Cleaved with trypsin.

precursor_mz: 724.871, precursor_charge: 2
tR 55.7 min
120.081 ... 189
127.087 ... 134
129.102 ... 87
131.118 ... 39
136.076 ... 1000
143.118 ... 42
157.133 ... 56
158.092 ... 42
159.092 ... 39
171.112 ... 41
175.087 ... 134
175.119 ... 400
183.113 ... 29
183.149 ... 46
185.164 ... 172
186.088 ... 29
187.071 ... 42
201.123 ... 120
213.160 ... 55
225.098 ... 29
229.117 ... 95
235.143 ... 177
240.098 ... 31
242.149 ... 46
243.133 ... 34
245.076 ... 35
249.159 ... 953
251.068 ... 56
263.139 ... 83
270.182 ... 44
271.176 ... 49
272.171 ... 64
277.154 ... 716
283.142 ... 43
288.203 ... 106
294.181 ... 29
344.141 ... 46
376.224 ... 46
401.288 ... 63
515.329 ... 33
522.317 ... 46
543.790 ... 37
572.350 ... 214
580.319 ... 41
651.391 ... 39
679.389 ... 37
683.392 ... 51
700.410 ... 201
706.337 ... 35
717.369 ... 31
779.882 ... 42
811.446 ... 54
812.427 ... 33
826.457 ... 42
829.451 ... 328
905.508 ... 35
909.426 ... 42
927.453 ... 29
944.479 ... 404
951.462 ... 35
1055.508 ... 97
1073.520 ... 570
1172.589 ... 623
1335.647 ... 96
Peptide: IYVEDEQGNLLR [0.99]
Mods: none; Calculated mass: 1447.7307 Da; Matched intensity: 76%; Cleavages seen: 11 of 11; Protein: CBS domain-containing protein (PTSG_00378, F2TWB2); Protein positions: 283-294; Protein's organism: Salpingoeca rosetta; Precursor neutral mass: 1447.727 Da; Order not fixed by the main ion series: none
Ion assignments:
* 136.08 = imm. Y
* 158.09 = y1-NH3
* 175.12 = y1
* 186.09 = internal-QG
* 201.12 = internal-VE-CO
* 229.12 = internal-VE
* 235.14 = internal-YV-CO
* 245.08 = internal-ED
* 249.16 = a2
* 263.14 = internal-YV
* 271.18 = y2-NH3
* 277.15 = b2
* 288.20 = y2
* 376.22 = b3
* 401.29 = y3
* 515.33 = y4
* 572.35 = y5
* 700.41 = y6
* 811.45 = y7-H2O
* 812.43 = y7-NH3
* 829.45 = y7
* 927.45 = y8-NH3
* 944.48 = y8
* 1055.51 = y9-H2O
* 1073.52 = y9
* 1172.59 = y10
* 1335.65 = y11